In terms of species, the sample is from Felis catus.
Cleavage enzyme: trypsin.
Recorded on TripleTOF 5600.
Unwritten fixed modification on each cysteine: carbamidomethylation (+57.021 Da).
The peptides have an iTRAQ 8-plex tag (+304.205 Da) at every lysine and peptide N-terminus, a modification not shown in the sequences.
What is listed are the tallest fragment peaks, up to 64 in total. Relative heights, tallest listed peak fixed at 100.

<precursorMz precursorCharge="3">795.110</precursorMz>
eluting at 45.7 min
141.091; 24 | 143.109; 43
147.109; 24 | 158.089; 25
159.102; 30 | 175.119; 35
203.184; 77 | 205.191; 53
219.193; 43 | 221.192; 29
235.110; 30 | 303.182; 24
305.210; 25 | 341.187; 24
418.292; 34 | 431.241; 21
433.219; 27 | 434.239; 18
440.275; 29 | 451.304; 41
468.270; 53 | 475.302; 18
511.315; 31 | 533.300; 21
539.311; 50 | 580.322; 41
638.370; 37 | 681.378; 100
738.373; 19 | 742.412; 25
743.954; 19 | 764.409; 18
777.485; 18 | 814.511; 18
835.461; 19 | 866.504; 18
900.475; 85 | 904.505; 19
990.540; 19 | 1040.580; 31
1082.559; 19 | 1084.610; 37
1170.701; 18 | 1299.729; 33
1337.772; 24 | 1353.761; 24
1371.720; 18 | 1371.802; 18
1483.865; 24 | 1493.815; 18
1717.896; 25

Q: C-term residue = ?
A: Arginine [R].

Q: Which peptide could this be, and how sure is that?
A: YAVFDLAEGKPYVFR (0.99)

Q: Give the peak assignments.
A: y1 (175.119), y5 (681.378), y5^2+ (341.187), y7 (1170.701), y8 (1299.729), y10 (1483.865), b1 (468.270), b2 (539.311), b3 (638.370), b5 (900.475), b7 (1084.610), y9-NH3 (1353.761), a1 (440.275), a2 (511.315), tag ion (305.210)

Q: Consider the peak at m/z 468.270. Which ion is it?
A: Identity of m/z 468.270: b1 - the first residue (Y), charge 1+.

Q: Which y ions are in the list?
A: y1, y5, y7, y8 and y10.

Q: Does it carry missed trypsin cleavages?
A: None were missed.

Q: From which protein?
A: Myomesin 2 (MYOM2, A0ABI7VVK2), residues 611 to 625.